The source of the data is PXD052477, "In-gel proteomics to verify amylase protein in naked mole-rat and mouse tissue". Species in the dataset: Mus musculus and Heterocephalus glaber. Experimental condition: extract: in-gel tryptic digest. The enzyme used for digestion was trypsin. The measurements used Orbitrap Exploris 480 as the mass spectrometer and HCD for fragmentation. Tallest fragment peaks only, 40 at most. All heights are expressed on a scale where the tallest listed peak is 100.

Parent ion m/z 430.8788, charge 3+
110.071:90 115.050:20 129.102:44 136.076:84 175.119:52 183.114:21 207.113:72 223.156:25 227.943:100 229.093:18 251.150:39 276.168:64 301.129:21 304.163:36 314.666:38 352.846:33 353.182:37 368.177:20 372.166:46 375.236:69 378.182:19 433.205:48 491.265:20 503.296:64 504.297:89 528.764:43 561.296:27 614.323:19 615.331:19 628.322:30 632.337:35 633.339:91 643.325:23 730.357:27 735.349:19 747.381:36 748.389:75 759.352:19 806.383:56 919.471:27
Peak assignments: 110.071 imm(H) | 136.076 imm(Y) | 175.119 y1 | 207.113 a2 | 304.163 y2 | 352.846 y8^3+ | 353.182 y8^3+ M+1 | 368.177 y5^2+ | 372.166 b3 | 433.205 y3 | 528.764 y8^2+ | 561.296 y4 | 735.349 y5 | 806.383 y6 | 919.471 y7
Call: AYHLAC(+71.04)KEER [toss-up]